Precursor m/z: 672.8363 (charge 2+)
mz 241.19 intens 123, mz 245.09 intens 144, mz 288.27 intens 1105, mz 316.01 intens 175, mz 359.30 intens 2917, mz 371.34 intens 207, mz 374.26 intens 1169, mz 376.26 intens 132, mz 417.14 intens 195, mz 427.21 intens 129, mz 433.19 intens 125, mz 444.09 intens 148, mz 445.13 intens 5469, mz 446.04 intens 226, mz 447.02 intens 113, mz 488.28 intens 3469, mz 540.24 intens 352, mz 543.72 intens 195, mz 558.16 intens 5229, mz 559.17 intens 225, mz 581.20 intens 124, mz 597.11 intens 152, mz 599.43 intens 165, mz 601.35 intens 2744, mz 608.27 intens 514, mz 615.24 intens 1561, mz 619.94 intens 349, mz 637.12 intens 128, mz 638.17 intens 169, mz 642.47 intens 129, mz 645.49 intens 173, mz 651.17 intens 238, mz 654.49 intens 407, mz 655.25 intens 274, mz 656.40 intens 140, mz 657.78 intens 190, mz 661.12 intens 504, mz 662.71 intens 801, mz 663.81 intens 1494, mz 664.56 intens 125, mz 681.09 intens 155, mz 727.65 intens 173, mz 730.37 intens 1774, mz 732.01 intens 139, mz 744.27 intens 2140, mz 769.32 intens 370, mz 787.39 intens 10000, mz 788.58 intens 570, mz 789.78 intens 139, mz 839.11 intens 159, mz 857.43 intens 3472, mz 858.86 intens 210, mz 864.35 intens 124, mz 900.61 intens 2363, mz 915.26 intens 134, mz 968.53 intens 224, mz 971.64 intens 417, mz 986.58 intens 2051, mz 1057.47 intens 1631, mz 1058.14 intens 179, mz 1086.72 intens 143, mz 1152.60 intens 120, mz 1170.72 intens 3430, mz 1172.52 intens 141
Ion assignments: 288.27 y2+ +LR | 359.30 y3+ +A | 488.28 y4+ +E | 601.35 y5+ +I | 730.37 y6+ +E | 787.39 y7+ +G | 900.61 y8+ +L | 971.64 y9+ +A | 608.27 y11++ +ED | 374.26 b3+ +[Acetyl]-SED | 445.13 b4+ +A | 558.16 b5+ +L | 615.24 b6+ +G | 744.27 b7+ +E | 857.43 b8+ +I | 986.58 b9+ +E | 1057.47 b10+ +A | 1170.72 b11+ +L | 769.32 y7-H2O+ | 540.24 b5-H2O+ | 968.53 b9-H2O+ | 663.81 precursor-H2O++ | 446.04 b4+ 13C | 559.17 b5+ 13C | 788.58 y7+ 13C
Candidate peptides:
1. [Acetyl]-SEDALGEIEALR | firm
Elemental formula: C56H93N15O23
Mass error: +0.9 ppm
Intensity explained: 88%
Bonds covered: 10 of 11
Organism: Paratrimastix pyriformis
Precursor neutral mass: 1343.658 Da

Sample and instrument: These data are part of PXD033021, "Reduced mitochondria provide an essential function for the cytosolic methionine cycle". The sample under study is from Paratrimastix pyriformis. Experimental condition: material: cells; tmt channels: differential centrifugation subcellular fractions (LOPIT). Cleaved with trypsin. Instrument used: Orbitrap Fusion. Fragmentation used: CID. Low-resolution MS/MS; allow 0.5 m/z on fragment masses.